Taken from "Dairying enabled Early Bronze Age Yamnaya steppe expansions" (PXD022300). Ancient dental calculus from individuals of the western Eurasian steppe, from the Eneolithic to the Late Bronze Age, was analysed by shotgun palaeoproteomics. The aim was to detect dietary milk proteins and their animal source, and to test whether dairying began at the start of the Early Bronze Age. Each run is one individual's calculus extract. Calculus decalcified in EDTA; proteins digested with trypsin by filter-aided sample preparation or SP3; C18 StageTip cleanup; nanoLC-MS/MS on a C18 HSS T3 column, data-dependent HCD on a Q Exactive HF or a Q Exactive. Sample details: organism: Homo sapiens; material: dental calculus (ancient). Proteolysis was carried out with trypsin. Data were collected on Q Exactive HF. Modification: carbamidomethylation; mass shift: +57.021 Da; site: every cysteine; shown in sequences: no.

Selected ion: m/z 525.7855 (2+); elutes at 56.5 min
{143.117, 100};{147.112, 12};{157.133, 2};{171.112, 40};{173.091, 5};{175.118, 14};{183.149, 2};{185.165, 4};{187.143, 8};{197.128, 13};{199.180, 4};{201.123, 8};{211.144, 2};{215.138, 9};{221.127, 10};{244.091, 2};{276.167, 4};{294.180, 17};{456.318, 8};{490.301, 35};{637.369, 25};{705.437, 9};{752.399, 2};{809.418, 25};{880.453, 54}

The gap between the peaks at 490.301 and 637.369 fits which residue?
Subtraction gives 147.068, which matches the residue mass of phenylalanine (F) (147.068).

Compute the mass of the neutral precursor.
First m/z − 1.00728, then × 2: 1049.556 Da.

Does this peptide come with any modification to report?
None.

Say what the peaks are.
y(1)+ +K (147.112), y(2)+ +F (294.180), y(4)+ +PV (490.301), y(5)+ +F (637.369), y(6)+ +D (752.399), y(7)+ +G (809.418), y(8)+ +A (880.453), b(2)+ +GI (171.112), a(2)+ (143.117), internal-PV (197.128), internal-AGD (244.091)

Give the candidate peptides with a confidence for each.
GIAGDFPVFK - firm, 99%

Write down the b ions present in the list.
b2.

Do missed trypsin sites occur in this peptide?
There are none.

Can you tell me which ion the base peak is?
m/z: 143.117 | Ion: a(2)+ | Description: the first 2 residues (GI), charge 1+, minus CO

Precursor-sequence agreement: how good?
The calculated value is m/z 525.7846, and the resulting error is +1.8 ppm.